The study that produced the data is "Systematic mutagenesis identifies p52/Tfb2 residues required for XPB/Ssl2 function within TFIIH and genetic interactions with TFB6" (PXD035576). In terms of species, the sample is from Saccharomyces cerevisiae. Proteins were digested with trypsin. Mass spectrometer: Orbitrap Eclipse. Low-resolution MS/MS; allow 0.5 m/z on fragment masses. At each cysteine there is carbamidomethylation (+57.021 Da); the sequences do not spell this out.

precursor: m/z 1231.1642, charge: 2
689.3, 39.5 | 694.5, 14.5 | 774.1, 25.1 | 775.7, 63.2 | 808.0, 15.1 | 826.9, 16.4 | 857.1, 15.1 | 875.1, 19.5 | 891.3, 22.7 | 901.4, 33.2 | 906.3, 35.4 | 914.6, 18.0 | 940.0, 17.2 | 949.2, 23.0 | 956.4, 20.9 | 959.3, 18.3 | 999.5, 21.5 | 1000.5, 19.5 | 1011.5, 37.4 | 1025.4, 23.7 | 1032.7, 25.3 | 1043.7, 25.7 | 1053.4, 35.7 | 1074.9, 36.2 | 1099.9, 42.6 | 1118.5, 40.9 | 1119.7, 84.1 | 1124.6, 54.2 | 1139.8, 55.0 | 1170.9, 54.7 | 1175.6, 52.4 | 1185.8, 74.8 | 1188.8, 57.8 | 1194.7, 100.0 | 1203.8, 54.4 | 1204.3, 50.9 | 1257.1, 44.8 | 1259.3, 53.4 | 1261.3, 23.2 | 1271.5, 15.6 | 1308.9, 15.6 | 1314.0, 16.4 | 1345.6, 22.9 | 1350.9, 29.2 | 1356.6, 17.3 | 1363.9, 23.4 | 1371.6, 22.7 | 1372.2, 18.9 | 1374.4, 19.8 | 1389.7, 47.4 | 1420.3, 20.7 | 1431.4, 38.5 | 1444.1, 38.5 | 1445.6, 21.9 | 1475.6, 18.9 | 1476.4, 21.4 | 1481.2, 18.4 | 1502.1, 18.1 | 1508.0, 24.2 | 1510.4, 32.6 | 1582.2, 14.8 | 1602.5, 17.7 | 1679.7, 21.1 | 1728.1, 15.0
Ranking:
  SSDLFALALDDLSIVVIDAVTQR 90%
Formula: C109H181N27O37
Monoisotopic mass: 2460.3112 Da
Mass error: +1.1 ppm
Backbone bonds with an ion: 4 of 22
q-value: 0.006
Protein match: U3 small nucleolar RNA-associated protein 21 (UTP21, Q06078)
Residues: 554-576
Organism: Saccharomyces cerevisiae
Neutral mass: 2460.314 Da
Assigned peaks: 689.3 (y6), 901.4 (y8), 1314.0 (y12), 1728.1 (y16)